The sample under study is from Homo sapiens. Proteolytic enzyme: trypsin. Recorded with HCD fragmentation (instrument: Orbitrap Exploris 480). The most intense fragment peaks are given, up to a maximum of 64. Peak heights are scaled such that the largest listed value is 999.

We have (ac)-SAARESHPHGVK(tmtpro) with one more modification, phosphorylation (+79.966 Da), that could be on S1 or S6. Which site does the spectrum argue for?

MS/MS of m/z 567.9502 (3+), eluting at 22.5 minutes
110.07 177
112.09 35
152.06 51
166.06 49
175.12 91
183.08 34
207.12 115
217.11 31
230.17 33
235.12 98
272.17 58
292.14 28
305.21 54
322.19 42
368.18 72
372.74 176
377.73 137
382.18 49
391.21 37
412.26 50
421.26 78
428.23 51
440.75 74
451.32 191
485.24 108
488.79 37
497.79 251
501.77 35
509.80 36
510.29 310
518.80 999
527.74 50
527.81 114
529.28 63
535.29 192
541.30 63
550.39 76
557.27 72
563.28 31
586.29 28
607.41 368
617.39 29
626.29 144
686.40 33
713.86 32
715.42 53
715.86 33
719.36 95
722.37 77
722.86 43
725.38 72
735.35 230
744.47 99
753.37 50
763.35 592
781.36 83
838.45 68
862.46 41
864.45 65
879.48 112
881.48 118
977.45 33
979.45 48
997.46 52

ion(s): b4 at 428.23, b5 at 557.27 and y9²⁺ at 715.86 | fits: S6 | does not fit: S1. The answer is S6, corresponding to (ac)-SAARES(ph)HPHGVK(tmtpro).

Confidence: confident, 99%
Matched peaks:
  110.07 immonium H
  112.09 immonium R-NH3
  183.08 b2-H2O
  292.14 internal-PHG
  305.21 whole tag
  372.74 y4²⁺
  382.18 b7-H3PO4²⁺
  391.21 internal-PHGV
  421.26 y5²⁺
  428.23 b4
  451.32 y1
  527.74 b10-H3PO4²⁺
  535.29 parent-H3PO4³⁺
  550.39 y2
  557.27 b5
  607.41 y3
  626.29 b6-H3PO4
  715.86 y9²⁺
  744.47 y4
  763.35 b7-H3PO4
  997.46 b9-H3PO4